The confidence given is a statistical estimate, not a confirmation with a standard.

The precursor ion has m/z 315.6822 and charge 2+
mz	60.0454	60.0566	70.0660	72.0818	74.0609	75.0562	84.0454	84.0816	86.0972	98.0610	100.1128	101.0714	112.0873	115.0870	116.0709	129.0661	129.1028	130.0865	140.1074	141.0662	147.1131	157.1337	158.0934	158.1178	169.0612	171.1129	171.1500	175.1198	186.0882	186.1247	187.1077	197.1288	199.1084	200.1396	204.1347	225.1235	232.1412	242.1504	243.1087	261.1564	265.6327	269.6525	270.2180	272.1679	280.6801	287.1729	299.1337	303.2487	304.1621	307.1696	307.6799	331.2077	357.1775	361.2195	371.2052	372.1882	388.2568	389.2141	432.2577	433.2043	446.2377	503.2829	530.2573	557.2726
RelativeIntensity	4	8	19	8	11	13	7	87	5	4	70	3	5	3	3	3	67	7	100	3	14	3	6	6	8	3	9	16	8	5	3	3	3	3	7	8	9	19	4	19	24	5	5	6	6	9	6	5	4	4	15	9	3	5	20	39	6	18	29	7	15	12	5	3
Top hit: K[Propionyl]GGAGGK
How sure: fairly confident
Lower-ranked matches: n/a
Precursor mass error: +0.3 ppm
Matched intensity: 37%
Protein: Programmed cell death protein 4 (PDCD4, Q53EL6)
Neutral mass: 629.350 Da
Residues whose order the peaks leave open: G3-A4
Fragment annotation: 147.1131 y1, 204.1347 y2, 261.1564 y3, 389.2141 y5, 446.2377 y6, 242.1504 b2, 129.1028 y1-H2O, 130.0865 y1-NH3, 186.1247 y2-H2O, 187.1077 y2-NH3, 372.1882 y5-NH3, 225.1235 b2-NH3, 157.1337 a1, 307.1696 precursor-NH3^2, 84.0816 K-NH3 immonium

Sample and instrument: The sample under study is from Homo sapiens. Sample details: strain: U2OS; material: cells (histone gel bands from total extract). The digestion used trypsin. The spectra come from Q Exactive HF, and fragmentation was by HCD.